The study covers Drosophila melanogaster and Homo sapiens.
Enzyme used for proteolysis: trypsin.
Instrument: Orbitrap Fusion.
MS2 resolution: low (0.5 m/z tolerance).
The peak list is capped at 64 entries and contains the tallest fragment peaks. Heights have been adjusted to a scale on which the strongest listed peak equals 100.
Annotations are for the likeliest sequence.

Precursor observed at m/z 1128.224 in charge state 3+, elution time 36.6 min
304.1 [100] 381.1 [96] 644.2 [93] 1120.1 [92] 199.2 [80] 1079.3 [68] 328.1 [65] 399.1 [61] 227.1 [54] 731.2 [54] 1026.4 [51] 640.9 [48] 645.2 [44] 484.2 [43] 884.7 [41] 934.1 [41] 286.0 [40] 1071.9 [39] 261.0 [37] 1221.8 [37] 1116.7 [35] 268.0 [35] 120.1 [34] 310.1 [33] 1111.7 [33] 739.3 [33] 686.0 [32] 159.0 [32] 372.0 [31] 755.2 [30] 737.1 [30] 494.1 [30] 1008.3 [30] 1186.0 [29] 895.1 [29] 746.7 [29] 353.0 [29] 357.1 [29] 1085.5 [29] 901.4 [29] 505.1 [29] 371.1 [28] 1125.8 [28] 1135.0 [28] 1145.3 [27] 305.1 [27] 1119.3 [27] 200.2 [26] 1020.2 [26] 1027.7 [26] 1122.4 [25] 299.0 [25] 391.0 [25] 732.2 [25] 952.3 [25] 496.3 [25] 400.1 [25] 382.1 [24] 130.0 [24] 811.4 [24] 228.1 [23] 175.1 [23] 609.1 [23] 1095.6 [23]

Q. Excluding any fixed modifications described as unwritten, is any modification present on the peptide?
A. Yes, the peptide is modified: carbamidomethylation on C8.

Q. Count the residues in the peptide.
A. 29 residues long.

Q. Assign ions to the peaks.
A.
175.1: y1 +R
304.1: y2 +E
644.2: y5 +PKD
731.2: y6 +S
1008.3: y8 +NY
1079.3: y9 +A
884.7: y15(2+)
934.1: y16(2+) +V
1026.4: y18(2+) +GQ
1119.3: y19(2+) +W
746.7: y19(3+)
227.1: b2 +LL
328.1: b3 +T
399.1: b4 +A
310.1: b3-18
381.1: b4-18
199.2: a2
371.1: a4
1122.4: prec-18(3+)
120.1: Imm-F
159.0: Imm-W
382.1: b4-18 isotope
645.2: y5 isotope
732.2: y6 isotope

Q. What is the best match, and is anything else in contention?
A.
1. LLTALNEC[+57.0215]TEWGQVFILDSLANYSPKDER (very high)

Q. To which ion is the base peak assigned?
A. m/z 304.1, ion y2, the last 2 residues (ER), charge 1+.

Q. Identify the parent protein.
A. AP complex subunit beta (AP-1-2beta, Q24253, Drosophila melanogaster), residues 208 to 236.

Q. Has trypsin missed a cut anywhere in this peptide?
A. Cleavage did not occur after K26; the total is 1.

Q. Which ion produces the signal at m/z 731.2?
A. At m/z 731.2: y6, corresponding to the last 6 residues (SPKDER), charge 1+.